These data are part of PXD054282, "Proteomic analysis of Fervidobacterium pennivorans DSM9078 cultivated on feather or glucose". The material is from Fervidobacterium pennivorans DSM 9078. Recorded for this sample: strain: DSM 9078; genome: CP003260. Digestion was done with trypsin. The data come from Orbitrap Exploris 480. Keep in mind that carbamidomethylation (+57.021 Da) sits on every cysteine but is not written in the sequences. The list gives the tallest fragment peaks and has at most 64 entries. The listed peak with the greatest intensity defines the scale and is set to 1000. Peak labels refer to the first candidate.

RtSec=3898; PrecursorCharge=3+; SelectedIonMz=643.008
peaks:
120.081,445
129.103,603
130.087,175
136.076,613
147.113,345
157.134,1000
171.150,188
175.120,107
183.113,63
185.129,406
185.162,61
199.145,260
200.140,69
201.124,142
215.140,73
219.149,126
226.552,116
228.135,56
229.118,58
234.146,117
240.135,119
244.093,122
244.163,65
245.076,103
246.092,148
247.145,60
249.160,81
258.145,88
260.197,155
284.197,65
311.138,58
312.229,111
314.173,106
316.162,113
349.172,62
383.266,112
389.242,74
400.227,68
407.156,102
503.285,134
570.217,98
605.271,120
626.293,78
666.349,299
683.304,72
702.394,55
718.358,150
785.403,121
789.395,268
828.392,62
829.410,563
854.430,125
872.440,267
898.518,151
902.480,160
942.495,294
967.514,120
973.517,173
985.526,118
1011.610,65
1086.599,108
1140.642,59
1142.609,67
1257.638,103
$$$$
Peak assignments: 147.113 = y1 +K, 260.197 = y2 +I, 389.242 = y3 +E, 503.285 = y4 +N, 666.349 = y5 +Y, 829.410 = y6 +Y, 942.495 = y7 +I, 1142.609 = y9 +SI, 1257.638 = y10 +D, 185.129 = b2 +AI, 314.173 = b3 +E, 785.403 = b7, 872.440 = b8 +S, 985.526 = b9 +I, 129.103 = y1-H2O, 130.087 = y1-NH3, 854.430 = b8-H2O, 967.514 = b9-H2O, 157.134 = a2, 183.113 = int(SI-H2O), 201.124 = int(SI), 229.118 = int(EV), 240.135 = int(EK-H2O), 244.093 = int(NE), 258.145 = int(EK), 407.156 = int(YNE), 570.217 = int(YYNE), 136.076 = Imm-Y
Proposed peptide: AIEVEKDSIIYYNEIK
How sure: near certain
Mods: none; Elemental formula: C88H139N19O29; Calculated monoisotopic mass: 1925.9986 Da; Backbone bonds with an ion: 12 of 15; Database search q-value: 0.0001
Probable co-eluting peptide: VVIAIALSCNPK (2+, m/z 642.87): 199.145 = b2, 312.229 = b3, 383.266 = b4, 605.271 = y5, 718.358 = y6, 789.395 = y7, 902.480 = y8, 973.517 = y9, 1086.599 = y10